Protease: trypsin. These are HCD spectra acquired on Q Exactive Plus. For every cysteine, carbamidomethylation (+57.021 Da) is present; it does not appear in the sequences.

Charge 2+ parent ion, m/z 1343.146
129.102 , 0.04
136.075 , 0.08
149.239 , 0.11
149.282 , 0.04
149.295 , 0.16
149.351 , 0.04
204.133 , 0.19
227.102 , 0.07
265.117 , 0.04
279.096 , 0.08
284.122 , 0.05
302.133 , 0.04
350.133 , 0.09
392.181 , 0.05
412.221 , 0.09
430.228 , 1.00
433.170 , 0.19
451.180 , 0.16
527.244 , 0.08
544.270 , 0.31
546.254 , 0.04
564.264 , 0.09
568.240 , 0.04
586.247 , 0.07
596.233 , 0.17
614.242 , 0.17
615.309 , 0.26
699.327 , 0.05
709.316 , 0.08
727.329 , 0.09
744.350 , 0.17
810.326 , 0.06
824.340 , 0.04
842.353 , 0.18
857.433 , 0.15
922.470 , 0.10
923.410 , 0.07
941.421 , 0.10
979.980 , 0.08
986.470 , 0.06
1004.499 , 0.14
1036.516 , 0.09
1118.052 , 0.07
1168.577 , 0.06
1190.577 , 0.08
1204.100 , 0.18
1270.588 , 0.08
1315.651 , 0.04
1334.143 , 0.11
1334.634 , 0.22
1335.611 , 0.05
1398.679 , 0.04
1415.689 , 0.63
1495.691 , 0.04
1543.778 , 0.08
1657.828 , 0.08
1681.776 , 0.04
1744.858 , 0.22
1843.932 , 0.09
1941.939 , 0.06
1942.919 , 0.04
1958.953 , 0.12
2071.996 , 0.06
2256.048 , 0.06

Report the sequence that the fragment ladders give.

The precursor appears at m/z 1343.146 with charge 2+; its neutral mass is 2684.277 Da.

Start at 19.018 (water plus a proton) and follow the y series from the C-terminus:
y2 204.133: +185.115 = possibly G + K
y4 430.228: +226.095 = possibly E + P
y5 544.270: +114.042 = N
y6 615.309: +71.039 = A
y7 744.350: +129.041 = E
y8 857.433: +113.083 = L/I
y9 1004.499: +147.066 = F
y10 1190.577: +186.078 = W
y12 1415.689: +225.112 = possibly P + Q
y13 1543.778: +128.089 = K
y14 1657.828: +114.050 = N
y15 1744.858: +87.030 = S
y16 1843.932: +99.074 = V
y17 1958.953: +115.021 = D
The whole peptide (MH+) lies 726.33 above the last y ion, matching a gap (residues unknown)

For the b series, read from the N-terminus and start from a proton (1.007):
b2 279.096: +278.089 = possibly D + Y, or M + M(+15.99)
b3 350.133: +71.037 = A
b4 451.180: +101.047 = T
b5 614.242: +163.062 = Y
b6 727.329: +113.087 = L/I
b7 842.353: +115.024 = D
b8 941.421: +99.068 = V
b? 1270.588: +329.167 = a gap (residues unknown)
b? 1495.691: +225.103 = possibly P + Q
b? 1681.776: +186.085 = W
b? 1941.939: +260.163 = possibly F + L/I
b? 2256.048: +314.109 = a gap (residues unknown)

Combined: [gap 278.089]ATYLDVSNK[gap 225.103]WFLEAN[gap 226.095][gap 185.115]. These steps give only the mass of each gap. Mass does not tell L from I, so L stands for either.

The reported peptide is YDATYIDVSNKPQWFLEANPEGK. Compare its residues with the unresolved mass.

The gap of 278.089 is YD, calculated 278.090.
The gap of 225.103 is PQ, calculated 225.111.
The gap of 226.095 is PE, calculated 226.095.
The gap of 185.115 is GK, calculated 185.116.
Whole peptide: calculated 2684.276 Da, measured 2684.277.

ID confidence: 99%
Annotation: y1-H2O (129.10), immonium Y (136.08), y2 (204.13), int PE (227.10), int TY (265.12), b2 (279.10), int PEG (284.12), int DVS (302.13), b3 (350.13), int YID (392.18), y4-H2O (412.22), y4 (430.23), b4-H2O (433.17), b4 (451.18), y5-NH3 (527.24), y5 (544.27), a5 (586.25), b5-H2O (596.23), b5 (614.24), y6 (615.31), a6 (699.33), b6-H2O (709.32), b6 (727.33), y7 (744.35), b7-H2O (824.34), b7 (842.35), y8 (857.43), y16++ (922.47), b8-H2O (923.41), b8 (941.42), y17++ (979.98), y9 (1004.50), y18++ (1036.52), y19++ (1118.05), y20++ (1168.58), y10 (1190.58), y21++ (1204.10), b11 (1270.59), precursor-H2O++ (1334.14), precursor-NH3++ (1334.63), y12 (1415.69), b13 (1495.69), y13 (1543.78), y14 (1657.83), b14 (1681.78), y15 (1744.86), y16 (1843.93), b16 (1941.94), y17 (1958.95), b19 (2256.05)